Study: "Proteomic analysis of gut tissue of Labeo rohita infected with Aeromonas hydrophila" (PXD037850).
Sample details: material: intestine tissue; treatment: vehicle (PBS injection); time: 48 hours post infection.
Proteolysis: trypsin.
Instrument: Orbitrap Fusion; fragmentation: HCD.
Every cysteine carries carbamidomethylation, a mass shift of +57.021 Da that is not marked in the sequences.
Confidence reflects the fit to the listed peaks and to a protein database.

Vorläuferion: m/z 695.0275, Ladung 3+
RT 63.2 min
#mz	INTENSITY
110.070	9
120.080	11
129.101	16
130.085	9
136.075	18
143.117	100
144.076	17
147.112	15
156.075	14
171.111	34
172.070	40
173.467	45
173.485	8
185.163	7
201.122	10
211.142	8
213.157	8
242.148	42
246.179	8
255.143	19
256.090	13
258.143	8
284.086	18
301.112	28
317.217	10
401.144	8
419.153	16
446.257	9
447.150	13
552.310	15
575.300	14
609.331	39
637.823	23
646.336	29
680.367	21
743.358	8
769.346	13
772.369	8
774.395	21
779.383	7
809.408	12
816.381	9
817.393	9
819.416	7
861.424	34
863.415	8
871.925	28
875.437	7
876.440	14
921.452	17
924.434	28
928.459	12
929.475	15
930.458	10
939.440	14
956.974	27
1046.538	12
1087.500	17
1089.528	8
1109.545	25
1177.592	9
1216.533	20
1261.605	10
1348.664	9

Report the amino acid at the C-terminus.
K, lysine.

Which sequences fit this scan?
GIAVSLGHSTADLSQAEEAVK
Assignment confidence: 99%

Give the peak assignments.
143.117: a2
242.148: b3
171.111: b2
861.424: y8
646.336: y6
871.925: y17^2
956.974: y19^2
1109.545: b12
774.395: y7
921.452: y18^2
129.101: y1-H2O
147.112: y1
575.300: y5
317.217: y3
1261.605: y12
201.122: SL internal
446.257: y4
130.085: y1-NH3
110.070: immonium H
863.415: y17-NH3^2
743.358: y14^2
246.179: y2
1089.528: y10
258.143: AVS internal